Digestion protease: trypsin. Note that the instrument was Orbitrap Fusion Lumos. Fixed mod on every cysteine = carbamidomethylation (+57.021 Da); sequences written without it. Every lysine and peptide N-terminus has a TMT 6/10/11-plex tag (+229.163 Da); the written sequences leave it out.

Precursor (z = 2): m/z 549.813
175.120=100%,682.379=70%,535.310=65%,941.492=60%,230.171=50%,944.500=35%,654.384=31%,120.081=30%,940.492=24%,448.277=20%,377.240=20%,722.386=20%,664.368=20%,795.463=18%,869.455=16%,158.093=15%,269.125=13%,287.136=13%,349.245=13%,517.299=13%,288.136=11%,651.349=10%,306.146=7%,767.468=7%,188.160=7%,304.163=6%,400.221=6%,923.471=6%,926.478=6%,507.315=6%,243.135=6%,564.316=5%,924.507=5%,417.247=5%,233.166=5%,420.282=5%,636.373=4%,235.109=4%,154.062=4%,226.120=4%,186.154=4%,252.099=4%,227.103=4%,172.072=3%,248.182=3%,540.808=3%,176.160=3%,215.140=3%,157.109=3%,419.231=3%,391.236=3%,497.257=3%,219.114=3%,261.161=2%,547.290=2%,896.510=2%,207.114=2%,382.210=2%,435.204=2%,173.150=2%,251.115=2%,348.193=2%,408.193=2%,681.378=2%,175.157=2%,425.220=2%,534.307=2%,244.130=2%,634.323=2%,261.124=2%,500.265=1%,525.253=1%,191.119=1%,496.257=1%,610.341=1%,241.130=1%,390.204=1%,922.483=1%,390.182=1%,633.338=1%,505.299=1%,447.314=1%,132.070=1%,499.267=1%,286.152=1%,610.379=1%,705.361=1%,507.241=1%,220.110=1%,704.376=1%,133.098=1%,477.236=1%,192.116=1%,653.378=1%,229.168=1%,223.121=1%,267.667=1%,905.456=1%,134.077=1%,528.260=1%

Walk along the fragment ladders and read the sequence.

The 2+ precursor ion, m/z 549.813, has neutral mass 1097.611 Da.

y series, C-terminal residue first, counted from water plus a proton (19.018):
y1 175.120: +156.102 = R
y2 304.163: +129.043 = E
y3 417.247: +113.084 = L/I
y4 564.316: +147.069 = F
y5 651.349: +87.033 = S
y6 722.386: +71.037 = A
End of the y ladder to MH+: 376.23 = F with the terminal +229.16

b series, reading in from the N-terminus, initial value a proton (1.007):
b1 377.240: +376.233 = F with the terminal +229.16
b2 448.277: +71.037 = A
b3 535.310: +87.033 = S
b4 682.379: +147.069 = F
b5 795.463: +113.084 = L/I
b6 924.507: +129.044 = E
From the final b ion to the full peptide (MH+, water subtracted): 156.10 = R

FASFIER, calculated mass 1097.607 Da, is the peptide that was matched. The steps do not tell L from I, so the letters chosen there are not shown by the ladders.

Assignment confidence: near certain
Peak identities: {"120.081": "immonium F", "157.109": "y_1-H2O", "158.093": "y_1-NH3", "175.120": "y_1", "207.114": "internal-SF-CO", "215.140": "internal-IE-CO", "230.171": "whole tag", "233.166": "internal-FI-CO", "235.109": "internal-SF", "243.135": "internal-IE", "261.161": "internal-FI", "286.152": "y_2-H2O", "287.136": "y_2-NH3", "288.136": "internal-ASF-H2O", "304.163": "y_2", "306.146": "internal-ASF", "348.193": "internal-SFI", "349.245": "a_1", "377.240": "b_1", "390.204": "internal-FIE", "400.221": "y_3-NH3", "417.247": "y_3", "419.231": "internal-ASFI", "420.282": "a_2", "448.277": "b_2", "477.236": "internal-SFIE", "507.315": "a_3", "517.299": "b_3-H2O", "535.310": "b_3", "540.808": "prec-H2O²⁺", "547.290": "y_4-NH3", "564.316": "y_4", "633.338": "y_5-H2O", "634.323": "y_5-NH3", "651.349": "y_5", "654.384": "a_4", "664.368": "b_4-H2O", "682.379": "b_4", "704.376": "y_6-H2O", "705.361": "y_6-NH3", "722.386": "y_6", "767.468": "a_5", "795.463": "b_5", "896.510": "a_6", "924.507": "b_6"}